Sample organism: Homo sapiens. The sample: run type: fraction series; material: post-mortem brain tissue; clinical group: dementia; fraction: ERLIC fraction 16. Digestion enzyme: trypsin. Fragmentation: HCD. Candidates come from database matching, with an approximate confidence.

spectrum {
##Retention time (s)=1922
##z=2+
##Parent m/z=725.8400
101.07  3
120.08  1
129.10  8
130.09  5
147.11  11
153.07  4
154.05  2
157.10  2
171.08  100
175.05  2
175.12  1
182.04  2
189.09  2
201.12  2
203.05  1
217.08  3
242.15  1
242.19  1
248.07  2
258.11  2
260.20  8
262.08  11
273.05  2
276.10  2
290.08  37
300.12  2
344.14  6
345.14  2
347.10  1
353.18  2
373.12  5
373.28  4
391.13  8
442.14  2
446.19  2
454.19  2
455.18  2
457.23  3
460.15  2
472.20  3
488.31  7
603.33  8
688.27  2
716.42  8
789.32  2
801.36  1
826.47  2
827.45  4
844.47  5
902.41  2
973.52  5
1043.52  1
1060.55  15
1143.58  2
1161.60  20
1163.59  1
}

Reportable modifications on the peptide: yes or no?
Yes. What should be reported: carbamylation on the N-terminus.

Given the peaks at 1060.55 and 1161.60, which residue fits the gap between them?
For a gap of 101.05, the match is threonine (T), with residue mass 101.05.

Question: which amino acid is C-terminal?
It is lysine (K).

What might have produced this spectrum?
  (+43.01)-DMTSEQLDDILK 0.99

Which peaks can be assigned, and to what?
101.07 Q immonium
129.10 y1-H2O
130.09 y1-NH3
147.11 y1
171.08 internal TS-H2O
189.09 internal TS
217.08 internal SE
242.15 internal QL
242.19 y2-H2O
258.11 internal EQ
260.20 y2
262.08 a2
290.08 b2
344.14 internal LDD
345.14 internal SEQ
373.12 b3-H2O
373.28 y3
391.13 b3
446.19 internal TSEQ
457.23 internal LDDI
460.15 b4-H2O
472.20 internal QLDD
488.31 y4
603.33 y5
716.42 y6
826.47 y7-H2O
827.45 y7-NH3
844.47 y7
973.52 y8
1043.52 y9-NH3
1060.55 y9
1143.58 y10-H2O
1161.60 y10

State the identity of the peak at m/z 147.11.
The identity of the m/z 147.11 peak is y1: the last residue (K), charge 1+.

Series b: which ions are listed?
b2 and b3.

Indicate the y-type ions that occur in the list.
y1, y2, y3, y4, y5, y6, y7, y8, y9 and y10.